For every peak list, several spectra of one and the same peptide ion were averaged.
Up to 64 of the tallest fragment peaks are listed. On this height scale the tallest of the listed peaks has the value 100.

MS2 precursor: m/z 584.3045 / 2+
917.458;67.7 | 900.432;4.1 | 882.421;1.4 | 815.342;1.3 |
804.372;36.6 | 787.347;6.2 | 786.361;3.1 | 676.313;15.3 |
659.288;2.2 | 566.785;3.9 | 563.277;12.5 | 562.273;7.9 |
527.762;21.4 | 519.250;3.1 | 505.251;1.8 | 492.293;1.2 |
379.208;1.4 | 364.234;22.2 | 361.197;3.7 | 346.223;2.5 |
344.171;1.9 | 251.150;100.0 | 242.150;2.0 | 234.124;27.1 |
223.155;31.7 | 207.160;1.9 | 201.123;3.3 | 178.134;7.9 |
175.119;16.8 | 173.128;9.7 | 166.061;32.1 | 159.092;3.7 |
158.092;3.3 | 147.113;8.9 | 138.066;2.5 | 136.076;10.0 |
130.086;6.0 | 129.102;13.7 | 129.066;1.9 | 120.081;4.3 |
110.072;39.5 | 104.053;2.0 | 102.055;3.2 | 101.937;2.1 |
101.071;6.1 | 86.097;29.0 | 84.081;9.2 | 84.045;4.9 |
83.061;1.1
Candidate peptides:
* LHLQNGGSWR | confident, 99%
Mods: none
Calculated mass: 1166.5945 Da
Share of listed intensity explained: 73%
From protein: D-mannonate oxidoreductase (uxuB, P39160)
Residues whose order the peaks leave open: G7-S8
Marked peaks:
917.458;67.7 "y8" | 900.432;4.1 "y8-NH3" | 882.421;1.4 "unassigned" | 815.342;1.3 "unassigned" |
804.372;36.6 "y7" | 787.347;6.2 "y7-NH3" | 786.361;3.1 "y7-H2O" | 676.313;15.3 "y6" |
659.288;2.2 "y6-NH3" | 566.785;3.9 "unassigned" | 563.277;12.5 "unassigned" | 562.273;7.9 "y5" |
527.762;21.4 "y9++" | 519.250;3.1 "y9-NH3++" | 505.251;1.8 "y4" | 492.293;1.2 "b4" |
379.208;1.4 "internal-HLQ" | 364.234;22.2 "b3" | 361.197;3.7 "y2" | 346.223;2.5 "b3-H2O" |
344.171;1.9 "y2-NH3" | 251.150;100.0 "b2" | 242.150;2.0 "internal-LQ" | 234.124;27.1 "unassigned" |
223.155;31.7 "a2" | 207.160;1.9 "unassigned" | 201.123;3.3 "unassigned" | 178.134;7.9 "unassigned" |
175.119;16.8 "y1" | 173.128;9.7 "unassigned" | 166.061;32.1 "unassigned" | 159.092;3.7 "W immonium" |
158.092;3.3 "y1-NH3" | 147.113;8.9 "unassigned" | 138.066;2.5 "unassigned" | 136.076;10.0 "unassigned" |
130.086;6.0 "unassigned" | 129.102;13.7 "unassigned" | 129.066;1.9 "unassigned" | 120.081;4.3 "unassigned" |
110.072;39.5 "H immonium" | 104.053;2.0 "unassigned" | 102.055;3.2 "unassigned" | 101.937;2.1 "unassigned" |
101.071;6.1 "Q immonium" | 86.097;29.0 "L/I immonium" | 84.081;9.2 "unassigned" | 84.045;4.9 "Q-NH3 immonium" |
83.061;1.1 "unassigned"

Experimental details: Biological source: Escherichia coli. Acquired with HCD fragmentation.